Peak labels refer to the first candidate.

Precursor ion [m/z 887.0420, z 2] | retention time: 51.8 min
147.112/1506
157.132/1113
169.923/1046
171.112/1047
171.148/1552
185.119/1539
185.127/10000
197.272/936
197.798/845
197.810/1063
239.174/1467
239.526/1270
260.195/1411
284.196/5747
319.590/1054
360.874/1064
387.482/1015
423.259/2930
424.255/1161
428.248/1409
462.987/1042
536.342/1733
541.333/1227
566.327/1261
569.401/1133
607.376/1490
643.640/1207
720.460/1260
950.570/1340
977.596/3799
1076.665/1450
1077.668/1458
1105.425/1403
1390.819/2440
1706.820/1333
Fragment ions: 147.112 is y1 +K | 260.195 is y2 +L | 423.259 is y3 +Y | 536.342 is y4 +I | 607.376 is y5 +A | 720.460 is y6 +L | 977.596 is y9 +GSL | 1076.665 is y10 +V | 1390.819 is y14 | 185.127 is b2 +IA | 284.196 is b3 +V | 566.327 is b7-H2O | 157.132 is a2 | 171.112 is int AV | 1077.668 is y10 iso1
Proposed peptides:
- IAVVGSGLVGSLLAIYLK [99%]
Molecular formula: C84H145N19O22
Calculated mass: 1772.0812 Da
Error: -6.6 ppm
Share of listed intensity explained: 62%
Bonds covered: 11 of 17
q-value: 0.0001
Protein: Kynurenine 3-monooxygenase (kmo, A5FMP6)
Protein positions: 7-24
Neutral mass: 1772.069 Da
Residues the ladder does not order: I1-A2, G5-L8, G10-L12

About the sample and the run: Organism: Flavobacterium johnsoniae UW101. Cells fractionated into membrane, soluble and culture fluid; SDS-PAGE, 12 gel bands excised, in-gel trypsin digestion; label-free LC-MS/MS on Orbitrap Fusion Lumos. The sample: strain: UW101; material: soluble fraction; extract: SDS-PAGE gel bands, trypsin digest. The peptides come from proteins digested with trypsin. The spectra were recorded on Orbitrap Fusion Lumos.